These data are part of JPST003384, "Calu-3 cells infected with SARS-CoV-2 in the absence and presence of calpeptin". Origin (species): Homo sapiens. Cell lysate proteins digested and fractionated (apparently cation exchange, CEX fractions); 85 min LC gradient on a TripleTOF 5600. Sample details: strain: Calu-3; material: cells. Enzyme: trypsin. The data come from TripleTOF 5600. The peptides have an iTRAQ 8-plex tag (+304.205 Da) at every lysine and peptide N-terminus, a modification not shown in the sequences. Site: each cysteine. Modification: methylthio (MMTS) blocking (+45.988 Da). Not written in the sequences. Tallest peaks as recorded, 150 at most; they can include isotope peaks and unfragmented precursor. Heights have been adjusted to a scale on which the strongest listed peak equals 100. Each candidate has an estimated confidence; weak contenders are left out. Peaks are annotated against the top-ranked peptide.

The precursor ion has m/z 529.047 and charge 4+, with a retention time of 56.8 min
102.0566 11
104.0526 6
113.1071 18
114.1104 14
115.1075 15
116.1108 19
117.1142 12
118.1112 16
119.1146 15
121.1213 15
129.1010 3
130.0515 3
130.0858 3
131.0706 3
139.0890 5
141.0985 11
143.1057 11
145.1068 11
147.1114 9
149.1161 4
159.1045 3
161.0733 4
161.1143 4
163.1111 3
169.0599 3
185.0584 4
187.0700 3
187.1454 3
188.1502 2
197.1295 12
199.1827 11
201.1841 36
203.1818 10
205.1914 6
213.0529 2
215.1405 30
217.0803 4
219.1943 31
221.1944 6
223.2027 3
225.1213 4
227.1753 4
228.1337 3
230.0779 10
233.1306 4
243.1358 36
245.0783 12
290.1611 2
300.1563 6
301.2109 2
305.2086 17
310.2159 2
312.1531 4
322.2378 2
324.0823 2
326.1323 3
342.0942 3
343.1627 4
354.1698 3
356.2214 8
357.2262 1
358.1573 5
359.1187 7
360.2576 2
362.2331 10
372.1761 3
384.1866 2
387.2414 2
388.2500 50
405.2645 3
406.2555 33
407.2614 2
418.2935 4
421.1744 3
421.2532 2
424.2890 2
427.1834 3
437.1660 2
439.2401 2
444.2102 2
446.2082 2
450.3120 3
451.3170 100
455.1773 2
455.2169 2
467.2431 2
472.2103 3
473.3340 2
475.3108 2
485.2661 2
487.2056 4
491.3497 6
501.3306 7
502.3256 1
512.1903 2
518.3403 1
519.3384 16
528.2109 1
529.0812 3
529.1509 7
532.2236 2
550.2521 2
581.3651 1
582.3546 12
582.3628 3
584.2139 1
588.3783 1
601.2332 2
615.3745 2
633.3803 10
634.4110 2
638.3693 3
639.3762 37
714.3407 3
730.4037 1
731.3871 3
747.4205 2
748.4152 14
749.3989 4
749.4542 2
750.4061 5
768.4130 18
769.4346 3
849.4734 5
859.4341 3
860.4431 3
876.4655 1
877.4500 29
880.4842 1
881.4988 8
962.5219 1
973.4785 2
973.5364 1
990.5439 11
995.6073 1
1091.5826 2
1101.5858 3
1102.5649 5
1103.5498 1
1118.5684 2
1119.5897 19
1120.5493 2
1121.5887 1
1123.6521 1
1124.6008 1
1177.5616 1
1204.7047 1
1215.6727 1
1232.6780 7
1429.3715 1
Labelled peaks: 451.3170 is y_1 +K, 582.3546 is y_2 +M, 639.3762 is y_3 +G, 768.4130 is y_4 +E, 881.4988 is y_5 +I, 406.2555 is b_1 +T, 519.3384 is b_2 +L, 633.3803 is b_3 +N, 748.4152 is b_4 +D, 877.4500 is b_5 +E, 990.5439 is b_6 +L, 1119.5897 is b_7 +E, 1232.6780 is b_8 +I, 750.4061 is y_4-H2O, 501.3306 is b_2-H2O, 615.3745 is b_3-H2O, 730.4037 is b_4-H2O, 731.3871 is b_4-NH3, 859.4341 is b_5-H2O, 860.4431 is b_5-NH3, 1101.5858 is b_7-H2O, 1102.5649 is b_7-NH3, 491.3497 is a_2, 1091.5826 is a_7, 169.0599 is internal EG-H2O, 187.0700 is internal EG, 227.1753 is internal II, 228.1337 is internal LN, 230.0779 is internal ND, 358.1573 is internal DEL, 359.1187 is internal NDE, 372.1761 is internal ELE, 104.0526 is immonium M, 305.2086 is tag ion, 113.1071 is reporter ion, 114.1104 is reporter ion, 115.1075 is reporter ion, 116.1108 is reporter ion, 117.1142 is reporter ion, 118.1112 is reporter ion, 119.1146 is reporter ion, 121.1213 is reporter ion, 407.2614 is b_1 iso1
Interpretation: TLNDELEIIEGMK - confident
Modified residues: only the fixed ones; Elemental formula: C78[13C]14H157N21[15N]2O30S; Explained intensity: 51%; Protein: 60 kDa heat shock protein, mitochondrial (HSPD1, P10809); Location: 206-218